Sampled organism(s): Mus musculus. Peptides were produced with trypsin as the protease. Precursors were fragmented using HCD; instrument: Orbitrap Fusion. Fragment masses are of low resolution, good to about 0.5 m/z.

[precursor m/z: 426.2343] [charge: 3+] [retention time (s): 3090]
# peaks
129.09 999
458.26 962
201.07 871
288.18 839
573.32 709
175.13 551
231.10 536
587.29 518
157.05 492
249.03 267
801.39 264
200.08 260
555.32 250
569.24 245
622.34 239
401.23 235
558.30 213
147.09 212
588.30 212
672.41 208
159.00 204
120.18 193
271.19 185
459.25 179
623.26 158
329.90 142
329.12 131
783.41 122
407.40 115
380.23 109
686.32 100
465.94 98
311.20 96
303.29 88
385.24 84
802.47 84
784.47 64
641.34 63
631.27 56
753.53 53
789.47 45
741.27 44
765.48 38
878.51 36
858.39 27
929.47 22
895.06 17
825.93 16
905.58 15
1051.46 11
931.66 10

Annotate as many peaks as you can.
y1+ +R (175.13), y2+ +L (288.18), y3++ +L (201.07), y4+ +G (458.26), y5+ +D (573.32), y6+ +V (672.41), y7+ +E (801.39), y8+ +K (929.47), b5++ (303.29), y1-H2O+ (157.05), y2-NH3+ (271.19), y5-H2O+ (555.32), y7-H2O+ (783.41), b5-H2O+ (587.29), b6-H2O+ (686.32), b8-H2O+ (858.39), a2+ (249.03), y3+ or y7++ (401.23), imm. F (120.18), b5-H2O+ M+1 (588.30), y7-H2O+ M+1 (784.47), y7+ M+1 (802.47)

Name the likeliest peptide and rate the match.
EFAKEVDGLLR
Confidence: 0.99

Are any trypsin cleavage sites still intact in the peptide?
Cleavage did not occur after K4; the total is 1.

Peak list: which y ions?
y1, y2, y3, y4, y5, y6, y7 and y8.

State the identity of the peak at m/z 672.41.
Identity of m/z 672.41: y6+ - the last 6 residues (VDGLLR), charge 1+.

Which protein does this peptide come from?
DnaJ homolog subfamily C member 10 (Dnajc10, Q9DC23), residues 170 to 180.